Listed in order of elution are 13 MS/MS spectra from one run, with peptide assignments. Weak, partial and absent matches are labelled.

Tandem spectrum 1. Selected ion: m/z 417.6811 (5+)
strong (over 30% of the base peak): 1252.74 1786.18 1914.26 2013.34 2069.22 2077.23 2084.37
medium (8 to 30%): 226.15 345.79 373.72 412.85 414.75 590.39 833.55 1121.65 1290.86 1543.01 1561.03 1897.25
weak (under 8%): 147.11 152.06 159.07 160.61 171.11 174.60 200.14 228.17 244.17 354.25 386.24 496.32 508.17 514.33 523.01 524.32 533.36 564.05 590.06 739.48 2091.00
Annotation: [(147.11, "y1"), (171.11, "b2"), (200.14, "internal KA"), (226.15, "y2-18"), (228.17, "internal VK"), (244.17, "y2"), (354.25, "internal KPK"), (386.24, "y4"), (496.32, "internal PKAAK"), (514.33, "y5"), (533.36, "y10(2+)"), (739.48, "y7"), (1290.86, "y12"), (1561.03, "y15"), (1786.18, "y17"), (1897.25, "y18-17"), (1914.26, "y18"), (2013.34, "y19"), (2084.37, "p")]
Peptide call: AVKPKAAKPKVVKPKKAAPK (prob. 99%)
Chemical formula: C98H178N28O21
Calculated mass: 2083.3721 Da
Bond coverage: 11 of 19

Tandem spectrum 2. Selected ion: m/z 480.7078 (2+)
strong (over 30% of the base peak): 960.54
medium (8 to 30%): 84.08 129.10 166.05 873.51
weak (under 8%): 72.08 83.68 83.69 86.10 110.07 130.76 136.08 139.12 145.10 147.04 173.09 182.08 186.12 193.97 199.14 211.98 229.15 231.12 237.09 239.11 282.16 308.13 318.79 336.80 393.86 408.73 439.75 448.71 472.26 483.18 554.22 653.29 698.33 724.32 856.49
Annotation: [(72.08, "immonium V"), (110.07, "immonium H"), (166.05, "y1"), (173.09, "y2-64"), (237.09, "y2"), (239.11, "b2"), (308.13, "y3"), (448.71, "p-64(2+)"), (483.18, "b4"), (554.22, "b5"), (653.29, "b6"), (724.32, "b7")]
Peptide call: THEDAVAAM[Oxidation] (prob. 99%)
Chemical formula: C38H61N11O16S
Calculated mass: 959.4018 Da
Bond coverage: 6 of 8

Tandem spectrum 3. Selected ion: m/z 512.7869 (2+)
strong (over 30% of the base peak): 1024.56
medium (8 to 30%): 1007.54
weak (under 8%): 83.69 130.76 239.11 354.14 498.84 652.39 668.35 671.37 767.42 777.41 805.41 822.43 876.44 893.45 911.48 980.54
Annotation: [(652.39, "y6"), (668.35, "b6-17"), (767.42, "y7"), (805.41, "b7-17"), (822.43, "b7"), (876.44, "b8-17"), (893.45, "b8"), (1024.56, "p")]
Peptide call: TRDGRVHAL (prob. 90%)
Chemical formula: C42H73N17O13
Calculated mass: 1023.5574 Da
Bond coverage: 4 of 8

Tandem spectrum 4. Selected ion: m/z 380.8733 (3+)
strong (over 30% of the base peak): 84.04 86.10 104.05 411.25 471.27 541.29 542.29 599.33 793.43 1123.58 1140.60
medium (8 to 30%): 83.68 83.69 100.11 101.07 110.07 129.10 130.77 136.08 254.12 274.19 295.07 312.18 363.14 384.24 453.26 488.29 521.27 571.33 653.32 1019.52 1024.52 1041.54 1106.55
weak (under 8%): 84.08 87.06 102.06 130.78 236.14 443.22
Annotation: [(84.04, "immonium Q-17"), (86.10, "immonium L/I"), (87.06, "a1"), (101.07, "immonium Q"), (104.05, "immonium M"), (110.07, "immonium H"), (236.14, "b4(2+)"), (254.12, "b2-17"), (274.19, "y2"), (384.24, "b3"), (411.25, "y3"), (453.26, "b4-18"), (471.27, "b4"), (542.29, "y4"), (571.33, "a5"), (599.33, "b5"), (653.32, "y5-17"), (1140.60, "p")]
Peptide call: NRISQMHRV (prob. 99%)
Chemical formula: C46H81N19O13S
Calculated mass: 1139.5982 Da
Bond coverage: 5 of 8

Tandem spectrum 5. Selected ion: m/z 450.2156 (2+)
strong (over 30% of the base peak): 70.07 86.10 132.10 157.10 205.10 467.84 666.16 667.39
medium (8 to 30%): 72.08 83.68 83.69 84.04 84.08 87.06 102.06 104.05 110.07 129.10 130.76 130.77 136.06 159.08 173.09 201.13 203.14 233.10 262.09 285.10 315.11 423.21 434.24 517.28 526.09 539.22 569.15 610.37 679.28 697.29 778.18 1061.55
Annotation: [(86.10, "immonium L/I"), (87.06, "immonium N"), (110.07, "immonium H"), (132.10, "y1"), (203.14, "y2"), (539.22, "b5"), (679.28, "b7-18"), (697.29, "b7")]
Peptide call: THANDASAL (prob. 90%)
Chemical formula: C36H58N12O15
Calculated mass: 898.4145 Da
Bond coverage: 3 of 8

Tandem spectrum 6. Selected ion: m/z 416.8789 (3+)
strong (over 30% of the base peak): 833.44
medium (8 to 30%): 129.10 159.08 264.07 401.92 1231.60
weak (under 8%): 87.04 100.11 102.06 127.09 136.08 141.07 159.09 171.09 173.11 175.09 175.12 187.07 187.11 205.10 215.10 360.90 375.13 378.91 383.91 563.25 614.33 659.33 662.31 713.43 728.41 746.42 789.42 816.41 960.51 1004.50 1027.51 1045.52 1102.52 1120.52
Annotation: [(102.06, "immonium E"), (159.09, "immonium W"), (205.10, "y1"), (563.25, "y4"), (662.31, "y5"), (1027.51, "b9-17"), (1102.52, "y9-18"), (1120.52, "y9")]
Peptide call: KENSKVDDKW (prob. 90%)
Chemical formula: C54H85N15O19
Calculated mass: 1247.6146 Da
Bond coverage: 4 of 9

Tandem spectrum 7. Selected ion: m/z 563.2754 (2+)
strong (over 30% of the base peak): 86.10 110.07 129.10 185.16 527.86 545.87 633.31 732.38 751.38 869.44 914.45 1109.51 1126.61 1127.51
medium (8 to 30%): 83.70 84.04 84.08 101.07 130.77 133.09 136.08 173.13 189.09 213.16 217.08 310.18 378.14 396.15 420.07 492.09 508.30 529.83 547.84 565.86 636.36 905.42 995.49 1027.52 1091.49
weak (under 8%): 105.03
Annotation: [(84.04, "immonium E-18"), (84.08, "immonium K-17"), (86.10, "immonium L/I"), (101.07, "immonium Q"), (136.08, "immonium Y"), (189.09, "a2"), (217.08, "b2"), (310.18, "y2")]
Peptide call: SEQETLQKY (prob. 45%); else none of these (prob. 55%)
Another precursor seems to contribute: VLYDQPRHV/2 at m/z 563.80, with b2 213.16, y4 508.30, y5 636.36, y6 751.38, y7 914.45

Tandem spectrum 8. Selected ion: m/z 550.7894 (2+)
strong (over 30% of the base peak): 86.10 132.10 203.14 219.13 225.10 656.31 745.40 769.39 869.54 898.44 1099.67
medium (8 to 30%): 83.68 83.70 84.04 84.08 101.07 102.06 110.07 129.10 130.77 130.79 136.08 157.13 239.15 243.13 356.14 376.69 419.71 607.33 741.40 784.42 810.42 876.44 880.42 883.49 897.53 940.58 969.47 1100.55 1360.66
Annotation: [(84.04, "immonium E-18"), (86.10, "immonium L/I"), (101.07, "a1"), (102.06, "immonium E"), (132.10, "y1"), (203.14, "y2"), (243.13, "internal LE"), (376.69, "b6-17(2+)"), (656.31, "b5"), (741.40, "a6"), (769.39, "b6"), (880.42, "b7-18"), (898.44, "b7"), (969.47, "b8")]
Peptide call: QRDQQLEAL (prob. 95%)
Chemical formula: C45H77N15O17
Calculated mass: 1099.5622 Da
Bond coverage: 4 of 8

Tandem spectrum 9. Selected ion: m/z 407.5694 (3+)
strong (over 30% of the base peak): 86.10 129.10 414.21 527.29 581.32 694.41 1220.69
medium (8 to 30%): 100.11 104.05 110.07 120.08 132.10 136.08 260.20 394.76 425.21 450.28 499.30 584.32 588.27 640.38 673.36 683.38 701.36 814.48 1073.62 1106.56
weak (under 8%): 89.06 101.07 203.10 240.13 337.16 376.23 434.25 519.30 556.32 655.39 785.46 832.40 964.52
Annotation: [(86.10, "immonium L/I"), (101.07, "immonium Q"), (104.05, "immonium M"), (120.08, "immonium F"), (414.21, "b3"), (450.28, "y3"), (499.30, "a4"), (527.29, "b4"), (581.32, "y4"), (640.38, "b5"), (694.41, "y5"), (1220.69, "p")]
Peptide call: REQILMKRF (prob. 99%)
Chemical formula: C54H93N17O13S
Calculated mass: 1219.6859 Da
Bond coverage: 4 of 8

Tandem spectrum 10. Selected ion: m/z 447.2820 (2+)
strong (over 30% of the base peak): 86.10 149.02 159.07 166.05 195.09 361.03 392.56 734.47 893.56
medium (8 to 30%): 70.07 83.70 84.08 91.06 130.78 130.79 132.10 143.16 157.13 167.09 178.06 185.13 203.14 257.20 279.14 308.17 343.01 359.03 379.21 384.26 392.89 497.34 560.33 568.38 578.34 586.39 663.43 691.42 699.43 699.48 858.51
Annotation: [(84.08, "immonium K-17"), (86.10, "immonium L/I"), (132.10, "y1"), (167.09, "a2"), (185.13, "y2-18"), (195.09, "b2"), (203.14, "y2"), (308.17, "b3"), (379.21, "b4"), (384.26, "internal IAKA"), (560.33, "b6-18"), (578.34, "b6"), (586.39, "y6"), (663.43, "a7"), (691.42, "b7"), (699.48, "y7"), (893.56, "p")]
Peptide call: GHIAKALAL (prob. 99%)
Chemical formula: C41H72N12O10
Calculated mass: 892.5494 Da
Bond coverage: 6 of 8

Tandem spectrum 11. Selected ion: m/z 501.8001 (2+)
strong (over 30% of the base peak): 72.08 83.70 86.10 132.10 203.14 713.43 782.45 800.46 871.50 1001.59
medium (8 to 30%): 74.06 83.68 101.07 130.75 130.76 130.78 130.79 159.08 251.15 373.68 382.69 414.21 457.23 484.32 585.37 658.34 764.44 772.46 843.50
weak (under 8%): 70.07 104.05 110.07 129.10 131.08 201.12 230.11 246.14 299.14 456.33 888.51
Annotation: [(74.06, "a1"), (86.10, "immonium L/I"), (101.07, "immonium Q"), (131.08, "internal SA-28"), (132.10, "y1"), (159.08, "internal SA"), (203.14, "y2"), (230.11, "internal TQ"), (456.33, "a4"), (484.32, "b4"), (585.37, "b5"), (713.43, "b6"), (772.46, "a7"), (782.45, "b7-18"), (800.46, "b7"), (843.50, "a8"), (871.50, "b8")]
Peptide call: TRLITQSAL (prob. 99%)
Chemical formula: C43H79N13O14
Calculated mass: 1001.5869 Da
Bond coverage: 5 of 8

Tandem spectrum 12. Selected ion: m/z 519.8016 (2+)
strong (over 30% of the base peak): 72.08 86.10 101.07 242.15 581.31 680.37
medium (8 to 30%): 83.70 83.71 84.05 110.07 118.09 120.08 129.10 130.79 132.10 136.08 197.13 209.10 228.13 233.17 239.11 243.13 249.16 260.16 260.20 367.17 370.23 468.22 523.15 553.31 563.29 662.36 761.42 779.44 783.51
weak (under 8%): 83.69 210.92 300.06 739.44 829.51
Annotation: [(72.08, "immonium V"), (84.05, "immonium Q-17"), (86.10, "immonium L/I"), (101.07, "immonium Q"), (110.07, "immonium H"), (132.10, "y1"), (228.13, "internal VQ"), (239.11, "b2"), (242.15, "y2-18"), (243.13, "y2-17"), (260.16, "y2"), (367.17, "b3"), (468.22, "b4"), (553.31, "a5"), (563.29, "b5-18"), (581.31, "b5"), (662.36, "b6-18"), (680.37, "b6"), (761.42, "b7-18"), (779.44, "b7")]
Peptide call: THQTIVVQL (prob. 99%)
Chemical formula: C46H79N13O14
Calculated mass: 1037.5869 Da
Bond coverage: 7 of 8

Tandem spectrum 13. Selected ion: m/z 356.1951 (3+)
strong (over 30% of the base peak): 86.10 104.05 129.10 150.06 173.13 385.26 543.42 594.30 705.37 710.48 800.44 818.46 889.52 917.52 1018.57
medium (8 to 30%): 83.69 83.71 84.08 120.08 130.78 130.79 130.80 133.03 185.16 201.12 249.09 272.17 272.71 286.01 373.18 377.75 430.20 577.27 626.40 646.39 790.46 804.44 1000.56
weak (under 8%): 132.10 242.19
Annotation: [(84.08, "immonium K-17"), (86.10, "immonium L/I"), (104.05, "immonium M"), (120.08, "immonium F"), (150.06, "y1"), (242.19, "internal KL"), (373.18, "b3"), (430.20, "b4"), (577.27, "b5"), (705.37, "b6"), (790.46, "a7"), (800.44, "b7-18"), (818.46, "b7"), (889.52, "a8"), (917.52, "b8")]
Peptide call: TRDGFKLVM (prob. 99%)
Chemical formula: C47H79N13O13S
Calculated mass: 1065.5641 Da
Bond coverage: 6 of 8

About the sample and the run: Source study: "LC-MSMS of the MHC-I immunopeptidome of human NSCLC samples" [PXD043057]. Species sampled: Homo sapiens. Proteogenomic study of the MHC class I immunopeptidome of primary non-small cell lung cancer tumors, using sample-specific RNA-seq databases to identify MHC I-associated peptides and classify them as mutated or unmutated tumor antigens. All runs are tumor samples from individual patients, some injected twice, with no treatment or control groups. Sample conditions: material: lung tumor tissue; clinical group: non-small cell lung carcinoma; extract: MHC class I immunoprecipitation (W6/32), eluted peptides. The samples were not digested with a protease. Spectrometer: orbitrap.